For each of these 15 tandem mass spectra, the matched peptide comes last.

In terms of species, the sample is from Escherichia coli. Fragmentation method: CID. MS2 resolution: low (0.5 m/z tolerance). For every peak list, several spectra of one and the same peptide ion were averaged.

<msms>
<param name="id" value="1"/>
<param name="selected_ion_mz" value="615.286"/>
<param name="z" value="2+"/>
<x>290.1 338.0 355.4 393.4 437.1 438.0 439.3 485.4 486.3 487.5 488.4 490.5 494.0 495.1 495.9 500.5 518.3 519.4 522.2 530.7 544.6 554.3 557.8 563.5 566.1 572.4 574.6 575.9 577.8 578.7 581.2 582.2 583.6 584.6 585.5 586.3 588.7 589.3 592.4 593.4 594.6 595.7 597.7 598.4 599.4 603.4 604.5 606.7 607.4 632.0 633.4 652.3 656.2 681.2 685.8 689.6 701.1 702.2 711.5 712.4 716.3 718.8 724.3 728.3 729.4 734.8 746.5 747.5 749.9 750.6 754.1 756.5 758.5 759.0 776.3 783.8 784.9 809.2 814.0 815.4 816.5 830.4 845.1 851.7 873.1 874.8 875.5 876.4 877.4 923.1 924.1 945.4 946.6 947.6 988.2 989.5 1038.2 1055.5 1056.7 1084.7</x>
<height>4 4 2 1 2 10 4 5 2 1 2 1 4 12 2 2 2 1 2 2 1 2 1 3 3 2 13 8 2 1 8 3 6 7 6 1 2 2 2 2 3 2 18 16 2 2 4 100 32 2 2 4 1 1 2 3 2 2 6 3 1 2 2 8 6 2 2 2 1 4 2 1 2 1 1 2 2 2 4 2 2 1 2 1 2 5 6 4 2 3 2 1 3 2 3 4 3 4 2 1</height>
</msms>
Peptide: QLLM(ox)M(ox)SGFDR
P(correct): 99%
Elemental formula: C51H84N14O17S2; Bond coverage: 7 of 9; Protein's organism: Escherichia coli
Annotation: y2 (290.1); y3 (437.1); y7(2+) (438.0); y8(2+) (495.1); y5 (581.2); y5 isotope (582.2); parent-18(2+) (606.7); y6 (728.3); b9 (1055.5); b9 isotope (1056.7)

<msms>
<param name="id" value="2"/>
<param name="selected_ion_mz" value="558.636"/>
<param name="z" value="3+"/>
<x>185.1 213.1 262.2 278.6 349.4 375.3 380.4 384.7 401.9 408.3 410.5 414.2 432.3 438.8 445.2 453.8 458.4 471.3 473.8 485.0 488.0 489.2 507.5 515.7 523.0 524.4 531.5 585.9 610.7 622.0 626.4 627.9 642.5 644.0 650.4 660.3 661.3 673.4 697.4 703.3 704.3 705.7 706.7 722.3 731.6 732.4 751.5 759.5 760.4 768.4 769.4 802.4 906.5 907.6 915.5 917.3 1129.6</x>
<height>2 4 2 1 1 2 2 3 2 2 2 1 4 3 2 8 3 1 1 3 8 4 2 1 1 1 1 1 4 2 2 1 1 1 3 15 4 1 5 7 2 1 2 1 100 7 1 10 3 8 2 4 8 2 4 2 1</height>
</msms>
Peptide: VLPGMQAAFVDIGLDK
P(correct): 99%
Elemental formula: C76H124N18O22S; Bond coverage: 10 of 15; Protein's organism: Escherichia coli
Annotation: b2 (213.1); y2 (262.2); y7(2+) (380.4); b8(2+) (384.7); y4 (432.3); y8(2+) (453.8); b9(2+) (458.4); b6 (626.4); b13(2+) (650.4); y6 (660.3); y6 isotope (661.3); b7 (697.4); y14(2+) (731.6); y7 (759.5); y7 isotope (760.4); b8 (768.4); b8 isotope (769.4); y8 (906.5); y8 isotope (907.6); b9 (915.5); b11 (1129.6)

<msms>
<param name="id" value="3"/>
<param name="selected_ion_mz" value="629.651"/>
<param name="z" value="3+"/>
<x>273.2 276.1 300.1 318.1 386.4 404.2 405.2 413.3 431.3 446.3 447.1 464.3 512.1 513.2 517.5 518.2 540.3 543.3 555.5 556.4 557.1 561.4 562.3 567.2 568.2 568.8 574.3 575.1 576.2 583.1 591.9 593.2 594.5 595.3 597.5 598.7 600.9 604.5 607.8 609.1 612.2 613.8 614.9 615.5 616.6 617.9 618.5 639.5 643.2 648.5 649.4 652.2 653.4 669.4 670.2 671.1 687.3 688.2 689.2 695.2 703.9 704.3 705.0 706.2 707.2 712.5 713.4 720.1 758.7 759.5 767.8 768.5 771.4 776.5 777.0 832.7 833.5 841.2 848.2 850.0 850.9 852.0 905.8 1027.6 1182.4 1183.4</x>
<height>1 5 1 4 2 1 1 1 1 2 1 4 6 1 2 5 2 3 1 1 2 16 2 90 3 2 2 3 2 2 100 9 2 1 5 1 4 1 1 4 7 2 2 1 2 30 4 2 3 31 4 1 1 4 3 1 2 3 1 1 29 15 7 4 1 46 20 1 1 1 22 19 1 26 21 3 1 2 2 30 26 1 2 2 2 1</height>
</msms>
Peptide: STFQQLPGTGVKPDQFH
P(correct): 99%
Elemental formula: C85H127N23O26; Bond coverage: 8 of 16; Protein's organism: Escherichia coli
Annotation: y8(2+) (464.3); y10(2+) (543.3); y15(3+) (567.2); b5 or y11(2+) (591.9); y5 (643.2); y12(2+) (648.5); y13-17(2+) (703.9); y13(2+) (712.5); y14-17(2+) or y14-18(2+) (767.8); y14(2+) (776.5); y15(2+) (850.0); y11 (1182.4); y11 isotope (1183.4)

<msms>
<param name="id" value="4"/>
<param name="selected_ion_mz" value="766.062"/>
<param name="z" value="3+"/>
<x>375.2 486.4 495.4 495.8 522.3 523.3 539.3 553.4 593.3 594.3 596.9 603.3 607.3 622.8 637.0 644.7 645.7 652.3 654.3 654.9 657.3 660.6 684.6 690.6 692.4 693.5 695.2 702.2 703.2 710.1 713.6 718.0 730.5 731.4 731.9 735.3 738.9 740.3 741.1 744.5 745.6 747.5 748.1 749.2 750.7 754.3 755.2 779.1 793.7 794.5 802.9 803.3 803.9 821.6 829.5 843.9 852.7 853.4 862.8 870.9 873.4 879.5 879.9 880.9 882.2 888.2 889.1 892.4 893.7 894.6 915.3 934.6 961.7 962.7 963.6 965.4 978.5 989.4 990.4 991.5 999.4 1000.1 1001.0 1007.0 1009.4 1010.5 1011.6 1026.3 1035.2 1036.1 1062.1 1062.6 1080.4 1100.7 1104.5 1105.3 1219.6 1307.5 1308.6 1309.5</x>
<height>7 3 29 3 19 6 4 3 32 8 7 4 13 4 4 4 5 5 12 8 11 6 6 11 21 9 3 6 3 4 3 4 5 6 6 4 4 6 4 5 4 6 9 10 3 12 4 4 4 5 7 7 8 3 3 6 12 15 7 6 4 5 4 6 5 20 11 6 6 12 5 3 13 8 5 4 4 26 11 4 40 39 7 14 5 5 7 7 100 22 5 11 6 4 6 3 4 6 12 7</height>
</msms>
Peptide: VQAPIFHVNADDPEAVAFVTR
P(correct): 99%
Elemental formula: C104H158N28O31; Bond coverage: 10 of 20; Protein's organism: Escherichia coli
Annotation: y3 (375.2); y9(2+) (495.4); y4 (522.3); y4 isotope (523.3); b10(2+) (539.3); y5 (593.3); y5 isotope (594.3); b12(2+) (654.3); y19(3+) (690.6); y6 (692.4); y6 isotope (693.5); b15(2+) (802.9); b16(2+) (852.7); b17(2+) (888.2); y16(2+) (894.6); b18(2+) (961.7); y9 (989.4); y9 isotope (990.4); y18(2+) (999.4); y19(2+) (1035.2); y10 (1104.5); y10 isotope (1105.3); y11 (1219.6)

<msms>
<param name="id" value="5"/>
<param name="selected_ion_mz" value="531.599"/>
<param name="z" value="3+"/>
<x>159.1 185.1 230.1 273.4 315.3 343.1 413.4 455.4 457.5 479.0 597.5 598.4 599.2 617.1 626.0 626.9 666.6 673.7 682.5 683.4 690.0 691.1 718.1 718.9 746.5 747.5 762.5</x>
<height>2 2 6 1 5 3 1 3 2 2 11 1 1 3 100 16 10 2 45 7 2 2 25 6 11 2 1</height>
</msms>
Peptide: TGAIGFNEYLNHTR
P(correct): 90%
Elemental formula: C70H105N21O22; Bond coverage: 5 of 13; Protein's organism: Escherichia coli
Annotation: b3 (230.1); a4 (315.3); b4 (343.1); y11(3+) (455.4); y9(2+) (597.5); y10(2+) (626.0); y11(2+) (682.5); y12(2+) (718.1); y13(2+) (746.5)

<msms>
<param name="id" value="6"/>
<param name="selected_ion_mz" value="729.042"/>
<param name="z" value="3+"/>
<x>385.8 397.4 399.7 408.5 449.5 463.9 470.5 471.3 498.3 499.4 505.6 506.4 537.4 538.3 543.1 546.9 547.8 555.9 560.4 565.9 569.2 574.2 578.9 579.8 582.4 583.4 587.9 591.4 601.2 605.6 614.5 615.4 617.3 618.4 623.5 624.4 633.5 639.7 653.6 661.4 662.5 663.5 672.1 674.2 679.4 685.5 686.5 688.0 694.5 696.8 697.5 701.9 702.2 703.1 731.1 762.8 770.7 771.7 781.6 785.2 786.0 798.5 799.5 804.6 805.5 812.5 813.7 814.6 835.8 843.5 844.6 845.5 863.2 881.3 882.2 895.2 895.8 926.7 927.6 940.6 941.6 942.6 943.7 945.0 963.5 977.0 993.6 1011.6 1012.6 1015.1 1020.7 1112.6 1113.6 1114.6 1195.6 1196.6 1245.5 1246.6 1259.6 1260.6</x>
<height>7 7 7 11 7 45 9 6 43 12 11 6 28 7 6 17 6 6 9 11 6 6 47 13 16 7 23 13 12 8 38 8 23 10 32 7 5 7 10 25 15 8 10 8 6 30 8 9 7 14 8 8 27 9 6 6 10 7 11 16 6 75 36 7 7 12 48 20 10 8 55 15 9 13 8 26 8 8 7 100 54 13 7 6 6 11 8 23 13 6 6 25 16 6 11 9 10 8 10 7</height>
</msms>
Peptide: RLVEYHQM(ox)TAPLIGYYSK
P(correct): 99%
Elemental formula: C100H153N25O28S; Bond coverage: 12 of 17; Protein's organism: Escherichia coli
Annotation: b6(2+) (399.7); b7(2+) (463.9); b4 (498.3); b4 isotope (499.4); b8(2+) (537.4); y4 (560.4); b9-18(2+) (578.9); b9(2+) (587.9); b10-18(2+) (614.5); y5 (617.3); y5 isotope (618.4); b10(2+) (623.5); b5 (661.4); b11(2+) (672.1); y12(2+) (694.5); b13(2+) (785.2); b6 (798.5); b6 isotope (799.5); b14(2+) (813.7); y7 (843.5); y14(2+) (844.6); b15(2+) (895.2); y8 (940.6); y8 isotope (941.6); y9-18 (993.6); y9 (1011.6); y9 isotope (1012.6); y17(2+) (1015.1); y10 (1112.6); y10 isotope (1113.6); y11 (1259.6); y11 isotope (1260.6)

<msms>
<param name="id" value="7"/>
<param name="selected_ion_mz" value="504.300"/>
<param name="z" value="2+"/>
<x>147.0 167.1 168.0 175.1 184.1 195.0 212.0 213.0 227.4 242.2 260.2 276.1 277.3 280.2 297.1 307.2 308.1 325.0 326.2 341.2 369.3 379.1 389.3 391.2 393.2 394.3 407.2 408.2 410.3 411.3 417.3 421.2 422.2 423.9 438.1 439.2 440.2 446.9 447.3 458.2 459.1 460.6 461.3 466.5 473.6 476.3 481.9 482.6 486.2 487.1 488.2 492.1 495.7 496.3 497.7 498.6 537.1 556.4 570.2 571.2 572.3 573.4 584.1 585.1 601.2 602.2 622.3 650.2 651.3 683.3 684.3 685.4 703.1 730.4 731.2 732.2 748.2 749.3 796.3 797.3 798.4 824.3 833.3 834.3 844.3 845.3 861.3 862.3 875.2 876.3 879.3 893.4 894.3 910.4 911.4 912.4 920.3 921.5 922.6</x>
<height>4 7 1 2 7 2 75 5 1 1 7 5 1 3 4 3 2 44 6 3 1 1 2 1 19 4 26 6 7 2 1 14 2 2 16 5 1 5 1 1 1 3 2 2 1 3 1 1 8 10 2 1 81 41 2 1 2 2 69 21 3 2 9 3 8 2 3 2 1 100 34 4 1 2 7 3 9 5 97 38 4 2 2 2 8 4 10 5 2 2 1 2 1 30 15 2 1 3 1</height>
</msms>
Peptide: PNILYFIK
P(correct): 99%
Elemental formula: C51H78N10O11; Bond coverage: 7 of 7; Protein's organism: Escherichia coli
Annotation: y1 (147.0); b2-17 (195.0); b2 (212.0); y2 (260.2); a3 (297.1); b3 (325.0); y3 (407.2); y3 isotope (408.2); b4-17 (421.2); b4-17 isotope (422.2); b4 (438.1); b4 isotope (439.2); y4 (570.2); y4 isotope (571.2); b5-17 (584.1); b5-17 isotope (585.1); b5 (601.2); b5 isotope (602.2); y5 (683.3); y5 isotope (684.3); b6-17 (731.2); b6-17 isotope (732.2); b6 (748.2); b6 isotope (749.3); y6 (796.3); y6 isotope (797.3); b7-17 (844.3); b7-17 isotope (845.3); b7 (861.3); b7 isotope (862.3); y7-17 (893.4); y7-17 isotope (894.3); y7 (910.4); y7 isotope (911.4)

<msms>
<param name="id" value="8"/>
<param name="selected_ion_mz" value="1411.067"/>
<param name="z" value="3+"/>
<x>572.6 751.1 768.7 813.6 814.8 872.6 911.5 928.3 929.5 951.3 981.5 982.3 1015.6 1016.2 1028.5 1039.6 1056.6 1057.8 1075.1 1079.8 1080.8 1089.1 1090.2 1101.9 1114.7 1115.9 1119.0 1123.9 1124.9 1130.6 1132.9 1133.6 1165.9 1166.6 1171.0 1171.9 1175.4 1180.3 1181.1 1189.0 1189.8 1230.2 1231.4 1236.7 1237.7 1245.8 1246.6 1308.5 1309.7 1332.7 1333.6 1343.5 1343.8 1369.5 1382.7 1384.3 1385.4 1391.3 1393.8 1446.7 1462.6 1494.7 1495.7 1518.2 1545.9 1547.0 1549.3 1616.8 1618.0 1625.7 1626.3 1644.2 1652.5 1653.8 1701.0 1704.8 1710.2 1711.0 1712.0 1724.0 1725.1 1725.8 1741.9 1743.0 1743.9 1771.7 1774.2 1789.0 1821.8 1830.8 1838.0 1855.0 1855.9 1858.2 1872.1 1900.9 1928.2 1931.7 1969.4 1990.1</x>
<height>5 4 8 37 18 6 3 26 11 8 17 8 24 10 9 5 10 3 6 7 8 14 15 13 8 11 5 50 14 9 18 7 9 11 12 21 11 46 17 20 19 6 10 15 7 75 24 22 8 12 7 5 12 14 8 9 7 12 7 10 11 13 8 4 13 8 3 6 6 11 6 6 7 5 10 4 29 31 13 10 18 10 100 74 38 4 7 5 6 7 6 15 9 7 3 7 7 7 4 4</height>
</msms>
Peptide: VMVTSHLGRPTEGEYNEEFSLLPVVNYLKDKLSNPVR
P(correct): 99%
Elemental formula: C189H300N50O58S; Bond coverage: 17 of 36; Protein's organism: Escherichia coli
Annotation: y7 (813.6); y8-17 (911.5); y8 (928.3); b9 (981.5); b18(2+) (1015.6); y18(2+) (1028.5); y9-17 (1039.6); y9 (1056.6); b19(2+) (1089.1); y19(2+) or b29(3+) (1101.9); b20-18(2+) or b20-17(2+) (1123.9); b20(2+) (1132.9); y20(2+) (1166.6); b21-18(2+) (1180.3); b21(2+) (1189.0); b22-18(2+) (1236.7); b22(2+) (1245.8); b12 (1308.5); b12 isotope (1309.7); y11 (1332.7); y11 isotope (1333.6); b24(2+) (1343.8); y23(2+) (1369.5); b25-18(2+) (1384.3); y12 (1446.7); y25(2+) (1462.6); b14 (1494.7); b14 isotope (1495.7); y13 (1545.9); y13 isotope (1547.0); y28-18(2+) (1616.8); y28(2+) (1625.7); b29(2+) (1652.5); b30-18(2+) (1701.0); b30(2+) (1710.2); y15 (1741.9); y15 isotope (1743.0); b16 (1771.7); y31(2+) (1789.0); y16-17 (1838.0); y16 (1855.0); y16 isotope (1855.9)

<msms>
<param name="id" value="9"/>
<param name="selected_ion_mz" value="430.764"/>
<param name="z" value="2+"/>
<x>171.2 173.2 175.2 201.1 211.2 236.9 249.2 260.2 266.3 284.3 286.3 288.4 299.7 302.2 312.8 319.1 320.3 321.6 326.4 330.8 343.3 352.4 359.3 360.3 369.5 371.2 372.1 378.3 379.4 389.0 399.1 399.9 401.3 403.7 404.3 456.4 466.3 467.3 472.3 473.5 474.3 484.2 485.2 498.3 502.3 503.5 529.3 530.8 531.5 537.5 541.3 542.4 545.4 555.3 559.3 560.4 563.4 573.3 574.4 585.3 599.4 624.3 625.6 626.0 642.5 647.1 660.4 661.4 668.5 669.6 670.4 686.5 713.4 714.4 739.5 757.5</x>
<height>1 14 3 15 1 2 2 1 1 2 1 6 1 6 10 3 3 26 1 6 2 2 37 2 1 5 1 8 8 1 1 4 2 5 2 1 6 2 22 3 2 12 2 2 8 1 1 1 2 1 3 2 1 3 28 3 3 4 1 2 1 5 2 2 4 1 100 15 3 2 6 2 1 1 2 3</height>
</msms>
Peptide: SLTSIALR
P(correct): 99%
Elemental formula: C37H69N11O12; Bond coverage: 6 of 7; Protein's organism: Escherichia coli
Annotation: a2 (173.2); y1 (175.2); b2 (201.1); b3-18 (284.3); b3 (302.2); y6-18(2+) (321.6); y3 (359.3); y3 isotope (360.3); b4-18 (371.2); b4-18 isotope (372.1); y4 (472.3); b5-18 (484.2); b5-18 isotope (485.2); b5 (502.3); y5-18 (541.3); b6-18 (555.3); y5 (559.3); y5 isotope (560.4); b6 (573.3); b6 isotope (574.4); y6 (660.4); y6 isotope (661.4); b7 (686.5)

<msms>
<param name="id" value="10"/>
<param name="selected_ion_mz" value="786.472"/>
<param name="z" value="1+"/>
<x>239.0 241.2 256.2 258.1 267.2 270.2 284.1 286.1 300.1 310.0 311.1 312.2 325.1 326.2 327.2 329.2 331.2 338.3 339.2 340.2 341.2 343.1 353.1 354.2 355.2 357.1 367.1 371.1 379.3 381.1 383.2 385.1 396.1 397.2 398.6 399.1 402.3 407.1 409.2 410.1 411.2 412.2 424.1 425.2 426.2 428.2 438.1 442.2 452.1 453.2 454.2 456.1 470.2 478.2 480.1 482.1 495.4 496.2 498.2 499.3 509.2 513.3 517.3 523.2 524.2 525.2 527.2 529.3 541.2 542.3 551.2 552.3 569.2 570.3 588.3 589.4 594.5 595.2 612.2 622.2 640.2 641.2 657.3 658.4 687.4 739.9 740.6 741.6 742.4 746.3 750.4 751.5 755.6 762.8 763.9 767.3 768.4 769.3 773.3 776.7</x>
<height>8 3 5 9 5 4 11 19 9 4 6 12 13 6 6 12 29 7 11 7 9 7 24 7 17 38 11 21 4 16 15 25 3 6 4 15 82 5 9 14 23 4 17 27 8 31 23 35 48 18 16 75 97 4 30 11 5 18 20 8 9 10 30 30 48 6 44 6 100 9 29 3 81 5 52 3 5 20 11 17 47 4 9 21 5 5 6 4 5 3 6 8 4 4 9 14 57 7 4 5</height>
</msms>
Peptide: VVADAIAK
P(correct): 99%
Elemental formula: C35H63N9O11; Bond coverage: 6 of 7; Protein's organism: Escherichia coli
Annotation: y3 (331.2); a4 (357.1); b4-18 (367.1); b4 (385.1); y4 (402.3); a5 (428.2); b5-18 (438.1); b5 (456.1); y5 (517.3); a6 (541.2); b6-18 (551.2); b6-18 isotope (552.3); b6 (569.2); b6 isotope (570.3); y6 (588.3); y6 isotope (589.4); b7-18 (622.2); b7 (640.2); b7 isotope (641.2); parent-18 (768.4)

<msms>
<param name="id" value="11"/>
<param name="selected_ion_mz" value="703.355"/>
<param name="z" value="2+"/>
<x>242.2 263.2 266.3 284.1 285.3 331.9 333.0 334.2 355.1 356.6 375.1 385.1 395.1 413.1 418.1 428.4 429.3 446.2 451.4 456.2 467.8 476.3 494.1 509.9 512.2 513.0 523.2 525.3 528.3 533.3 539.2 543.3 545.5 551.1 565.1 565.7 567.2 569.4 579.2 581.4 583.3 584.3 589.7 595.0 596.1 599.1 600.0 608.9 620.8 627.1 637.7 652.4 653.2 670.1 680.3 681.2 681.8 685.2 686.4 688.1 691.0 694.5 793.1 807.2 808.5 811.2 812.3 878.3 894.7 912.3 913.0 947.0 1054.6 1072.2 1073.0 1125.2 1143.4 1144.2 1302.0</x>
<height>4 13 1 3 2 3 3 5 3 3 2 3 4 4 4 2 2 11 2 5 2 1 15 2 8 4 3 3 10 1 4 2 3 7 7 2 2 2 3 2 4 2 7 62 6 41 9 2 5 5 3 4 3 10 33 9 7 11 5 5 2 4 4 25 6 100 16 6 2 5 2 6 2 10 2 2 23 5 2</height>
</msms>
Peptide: VADELAVITC(cam)APF
P(correct): 99%
Elemental formula: C63H100N14O20S; Bond coverage: 6 of 12; Protein's organism: Escherichia coli
Annotation: y2 (263.2); y3 (334.2); y4 (494.1); b5 (528.3); y5 (595.0); y5 isotope (596.1); b6 (599.1); b6 isotope (600.0); a7 (670.1); b7-18 (680.3); b7-18 isotope (681.2); y7 (807.2); b8 (811.2); b8 isotope (812.3); y8 (878.3); b9 (912.3); b10 (1072.2); b10 isotope (1073.0); b11 (1143.4)

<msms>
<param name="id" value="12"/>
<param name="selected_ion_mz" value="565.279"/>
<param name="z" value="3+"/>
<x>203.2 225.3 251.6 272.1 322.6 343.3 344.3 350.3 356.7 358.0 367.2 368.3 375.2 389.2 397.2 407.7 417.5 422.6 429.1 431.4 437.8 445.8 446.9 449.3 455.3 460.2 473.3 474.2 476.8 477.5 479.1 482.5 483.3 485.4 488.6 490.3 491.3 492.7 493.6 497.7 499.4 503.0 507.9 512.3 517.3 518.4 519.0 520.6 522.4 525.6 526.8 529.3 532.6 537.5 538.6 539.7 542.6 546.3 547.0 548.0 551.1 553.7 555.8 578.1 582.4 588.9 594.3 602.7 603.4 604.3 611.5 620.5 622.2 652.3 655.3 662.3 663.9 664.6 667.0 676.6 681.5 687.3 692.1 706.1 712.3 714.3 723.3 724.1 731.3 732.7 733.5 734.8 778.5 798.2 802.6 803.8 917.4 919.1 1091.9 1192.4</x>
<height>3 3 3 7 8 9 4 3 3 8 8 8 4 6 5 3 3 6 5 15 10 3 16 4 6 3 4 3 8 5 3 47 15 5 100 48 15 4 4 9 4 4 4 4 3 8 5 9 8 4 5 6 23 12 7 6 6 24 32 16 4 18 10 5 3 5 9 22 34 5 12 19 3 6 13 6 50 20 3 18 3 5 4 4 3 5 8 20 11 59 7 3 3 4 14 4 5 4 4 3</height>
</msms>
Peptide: VMHSGAGHDAQIFAPR
P(correct): 99%
Elemental formula: C73H112N24O21S; Bond coverage: 12 of 15; Protein's organism: Escherichia coli
Annotation: a2 (203.2); y2 (272.1); y3 (343.3); b9-18(2+) (437.8); b9(2+) (446.9); b4 (455.3); b10(2+) (482.5); y14(3+) (488.6); y4 (490.3); y4 isotope (491.3); b5 (512.3); y15(3+) (532.6); b11-18(2+) (537.5); b11(2+) (546.3); b12(2+) (602.7); y5 (603.4); y5 isotope (604.3); y12-18(2+) (611.5); y12(2+) (620.5); y13(2+) (663.9); b13(2+) (676.6); y6 (731.3); y14(2+) (732.7); y7 (802.6); y8 (917.4)

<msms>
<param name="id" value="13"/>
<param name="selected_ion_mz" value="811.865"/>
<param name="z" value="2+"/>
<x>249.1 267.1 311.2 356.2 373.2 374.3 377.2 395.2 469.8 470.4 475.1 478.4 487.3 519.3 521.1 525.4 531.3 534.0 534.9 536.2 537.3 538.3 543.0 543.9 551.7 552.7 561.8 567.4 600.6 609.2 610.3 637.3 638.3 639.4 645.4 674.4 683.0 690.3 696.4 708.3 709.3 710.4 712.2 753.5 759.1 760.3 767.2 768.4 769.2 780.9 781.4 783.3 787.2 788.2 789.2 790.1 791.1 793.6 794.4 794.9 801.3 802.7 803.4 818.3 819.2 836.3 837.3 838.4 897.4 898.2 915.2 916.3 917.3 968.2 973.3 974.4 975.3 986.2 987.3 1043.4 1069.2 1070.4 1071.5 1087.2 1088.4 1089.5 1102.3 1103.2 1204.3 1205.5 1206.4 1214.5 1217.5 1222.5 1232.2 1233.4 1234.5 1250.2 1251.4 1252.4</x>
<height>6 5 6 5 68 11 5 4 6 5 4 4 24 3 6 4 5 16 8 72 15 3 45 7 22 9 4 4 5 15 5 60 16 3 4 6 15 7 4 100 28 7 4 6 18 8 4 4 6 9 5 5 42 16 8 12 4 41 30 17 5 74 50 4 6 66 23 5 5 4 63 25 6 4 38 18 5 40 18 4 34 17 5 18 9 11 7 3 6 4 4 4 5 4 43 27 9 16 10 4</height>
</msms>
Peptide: Q(pyro)FFDEHQATYPTR
P(correct): 99%
Elemental formula: C74H99N19O23; Bond coverage: 9 of 12; Protein's organism: Escherichia coli
Annotation: y3 (373.2); y3 isotope (374.3); y8(2+) (487.3); b4 (521.1); y4 (536.2); y4 isotope (537.3); y9(2+) (551.7); y10(2+) (609.2); y5 (637.3); y5 isotope (638.3); y11(2+) (683.0); y6-18 (690.3); y6 (708.3); y6 isotope (709.3); b6-18 (769.2); b6 (787.2); b6 isotope (788.2); parent-18(2+) (802.7); y7-18 (818.3); y7-17 (819.2); y7 (836.3); y7 isotope (837.3); b7 (915.2); b7 isotope (916.3); b8-18 (968.2); y8 (973.3); y8 isotope (974.4); b8 (986.2); b8 isotope (987.3); b9 (1087.2); y9 (1102.3); y9 isotope (1103.2); y10 (1217.5); b10 (1250.2)

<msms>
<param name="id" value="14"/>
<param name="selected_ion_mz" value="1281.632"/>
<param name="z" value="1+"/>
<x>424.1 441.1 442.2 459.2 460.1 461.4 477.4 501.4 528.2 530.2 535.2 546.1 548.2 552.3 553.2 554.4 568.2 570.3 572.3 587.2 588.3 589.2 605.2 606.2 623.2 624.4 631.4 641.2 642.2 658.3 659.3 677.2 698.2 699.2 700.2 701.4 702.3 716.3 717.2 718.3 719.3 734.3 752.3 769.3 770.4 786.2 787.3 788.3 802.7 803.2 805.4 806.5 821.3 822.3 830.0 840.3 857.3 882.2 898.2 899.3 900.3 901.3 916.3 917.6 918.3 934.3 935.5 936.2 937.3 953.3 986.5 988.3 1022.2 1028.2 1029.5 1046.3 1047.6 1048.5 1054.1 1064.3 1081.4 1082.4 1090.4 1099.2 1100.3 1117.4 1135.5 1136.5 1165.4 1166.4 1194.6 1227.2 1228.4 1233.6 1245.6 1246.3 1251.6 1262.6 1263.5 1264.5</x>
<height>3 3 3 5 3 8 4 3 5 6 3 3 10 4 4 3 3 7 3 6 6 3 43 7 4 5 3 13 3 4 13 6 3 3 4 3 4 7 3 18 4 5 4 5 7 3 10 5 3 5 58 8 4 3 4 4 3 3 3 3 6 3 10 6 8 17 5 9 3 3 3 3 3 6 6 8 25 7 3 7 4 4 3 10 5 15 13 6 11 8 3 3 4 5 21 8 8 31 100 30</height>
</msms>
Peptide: SFLESLGSDQAK
P(correct): 99%
Elemental formula: C55H88N14O21; Bond coverage: 8 of 11; Protein's organism: Escherichia coli
Annotation: y5 (548.2); y6 (605.2); y6 isotope (606.2); b6-18 (659.3); y7 (718.3); y7 isotope (719.3); y8-18 (787.3); y8-18 isotope (788.3); y8 (805.4); y8 isotope (806.5); y9-18 (916.3); y9 (934.3); b9 (936.2); b9 isotope (937.3); y10 (1047.6); y10 isotope (1048.5); b11-18 (1117.4); b11 (1135.5); b11 isotope (1136.5); parent-18 (1263.5)

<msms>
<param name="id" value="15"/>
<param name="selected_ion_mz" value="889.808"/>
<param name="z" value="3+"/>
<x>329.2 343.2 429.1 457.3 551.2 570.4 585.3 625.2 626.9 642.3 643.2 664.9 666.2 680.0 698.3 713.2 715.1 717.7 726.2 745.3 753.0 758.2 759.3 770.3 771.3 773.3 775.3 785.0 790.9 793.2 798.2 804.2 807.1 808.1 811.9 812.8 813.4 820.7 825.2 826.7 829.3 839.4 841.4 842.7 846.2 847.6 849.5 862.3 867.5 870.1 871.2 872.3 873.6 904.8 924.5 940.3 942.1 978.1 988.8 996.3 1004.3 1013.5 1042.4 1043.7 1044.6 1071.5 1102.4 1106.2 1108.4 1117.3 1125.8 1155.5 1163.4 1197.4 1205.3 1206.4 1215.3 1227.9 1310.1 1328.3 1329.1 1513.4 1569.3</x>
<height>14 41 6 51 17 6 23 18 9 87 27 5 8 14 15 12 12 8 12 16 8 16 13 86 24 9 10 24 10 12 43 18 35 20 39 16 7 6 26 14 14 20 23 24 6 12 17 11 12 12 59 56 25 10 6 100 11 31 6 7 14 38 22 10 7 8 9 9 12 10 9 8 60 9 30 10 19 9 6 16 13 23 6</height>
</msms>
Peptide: TGVPAYAVDEVILGQVLTAGAGQNPAR
P(correct): 99%
Elemental formula: C117H191N33O38; Bond coverage: 10 of 26; Protein's organism: Escherichia coli
Annotation: y3 (343.2); y4 (457.3); y5 (585.3); y6 (642.3); y6 isotope (643.2); b13(2+) (664.9); y7 (713.2); y8 (770.3); y8 isotope (771.3); b16-18(2+) (798.2); b16(2+) (807.1); y9 (841.4); y10-18 (924.5); b20(2+) (978.1); b21(2+) (1013.5); b11 (1102.4); b23(2+) (1106.2); b24(2+) (1163.4)